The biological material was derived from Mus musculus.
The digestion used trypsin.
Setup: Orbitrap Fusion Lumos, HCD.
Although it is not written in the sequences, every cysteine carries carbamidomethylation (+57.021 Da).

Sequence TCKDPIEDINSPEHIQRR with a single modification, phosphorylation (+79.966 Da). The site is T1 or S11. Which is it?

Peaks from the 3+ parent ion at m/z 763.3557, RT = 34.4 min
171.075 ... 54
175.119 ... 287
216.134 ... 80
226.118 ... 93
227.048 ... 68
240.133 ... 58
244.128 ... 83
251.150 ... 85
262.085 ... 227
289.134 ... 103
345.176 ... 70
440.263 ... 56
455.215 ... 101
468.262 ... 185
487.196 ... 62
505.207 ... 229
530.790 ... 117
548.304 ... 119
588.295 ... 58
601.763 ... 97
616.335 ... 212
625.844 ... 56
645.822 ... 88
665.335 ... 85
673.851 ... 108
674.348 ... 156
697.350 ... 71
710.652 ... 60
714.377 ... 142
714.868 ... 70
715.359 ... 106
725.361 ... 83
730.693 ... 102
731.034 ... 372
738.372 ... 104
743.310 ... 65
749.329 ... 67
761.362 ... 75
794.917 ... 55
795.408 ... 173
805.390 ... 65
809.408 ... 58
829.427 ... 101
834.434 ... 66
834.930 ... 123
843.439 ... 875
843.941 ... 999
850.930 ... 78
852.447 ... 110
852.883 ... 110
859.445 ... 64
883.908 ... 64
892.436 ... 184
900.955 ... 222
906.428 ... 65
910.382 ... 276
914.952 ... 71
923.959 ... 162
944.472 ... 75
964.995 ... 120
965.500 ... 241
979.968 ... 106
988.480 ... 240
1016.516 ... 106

The signal assigned to b2 at 262.085, b4 at 505.207 and y14 2+ at 892.436 is compatible with S11 and not with T1. Modification site S11, peptide TCKDPIEDINS(ph)PEHIQRR.

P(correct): 99%
Assigned peaks:
175.119: y1
262.085: b2
455.215: int(DPIE)
468.262: y7 2+
487.196: b4-H2O
505.207: b4
616.335: y10-H3PO4 2+
673.851: y11-H3PO4 2+
674.348: y11-H3PO4 2+ isotope
730.693: precursor-H3PO4 3+
738.372: y12-H3PO4 2+
794.917: y13-H3PO4 2+
843.439: y14-H3PO4 2+
843.941: y14-H3PO4 2+ isotope
883.908: y14-NH3 2+
892.436: y14 2+
900.955: y15-H3PO4 2+
964.995: y16-H3PO4 2+
965.500: y16-H3PO4 2+ isotope